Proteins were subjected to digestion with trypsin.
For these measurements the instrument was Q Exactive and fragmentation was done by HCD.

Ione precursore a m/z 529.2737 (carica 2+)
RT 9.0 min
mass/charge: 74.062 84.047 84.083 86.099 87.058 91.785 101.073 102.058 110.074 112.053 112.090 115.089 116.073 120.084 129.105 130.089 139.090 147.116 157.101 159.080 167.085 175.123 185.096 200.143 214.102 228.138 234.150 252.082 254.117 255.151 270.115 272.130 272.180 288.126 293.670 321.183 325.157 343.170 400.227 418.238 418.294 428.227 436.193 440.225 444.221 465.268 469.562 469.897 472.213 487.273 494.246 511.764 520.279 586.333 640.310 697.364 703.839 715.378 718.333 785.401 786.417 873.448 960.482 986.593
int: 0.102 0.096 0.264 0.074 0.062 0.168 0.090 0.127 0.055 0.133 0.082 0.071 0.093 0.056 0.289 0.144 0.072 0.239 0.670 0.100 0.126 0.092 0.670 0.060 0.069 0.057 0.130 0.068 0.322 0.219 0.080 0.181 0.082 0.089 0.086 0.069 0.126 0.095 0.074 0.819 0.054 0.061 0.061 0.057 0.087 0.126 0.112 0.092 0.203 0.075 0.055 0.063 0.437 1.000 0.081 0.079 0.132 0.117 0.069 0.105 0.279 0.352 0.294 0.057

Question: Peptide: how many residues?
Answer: Its length is 9 residues.

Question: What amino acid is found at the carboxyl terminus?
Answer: Arginine, i.e. R.

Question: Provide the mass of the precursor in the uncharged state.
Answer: 1056.533 Da. Working: subtract the proton mass 1.00728 from the m/z, then multiply by 2.

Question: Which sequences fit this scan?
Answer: N(deam)RAEVSQPR
Confidence: 0.90

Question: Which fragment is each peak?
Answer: 272.13 [b2], 293.67 [y5 2+], 325.16 [b3-H2O], 343.17 [b3], 400.23 [y3], 444.22 [a4], 472.21 [b4], 586.33 [y5], 640.31 [b6-H2O], 697.36 [y6-H2O], 715.38 [y6], 786.42 [y7]

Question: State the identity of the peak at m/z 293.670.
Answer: m/z 293.670 is identified as y5 2+, representing the last 5 residues (VSQPR), charge 2+.

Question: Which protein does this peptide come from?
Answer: Ubiquitin-like modifier-activating enzyme 1 (Uba1, Q02053), residues 126 to 134.

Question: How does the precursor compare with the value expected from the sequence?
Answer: Using the theoretical m/z of 529.2729, one obtains an error of +1.5 ppm.

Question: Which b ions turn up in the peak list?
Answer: b2, b3 and b4.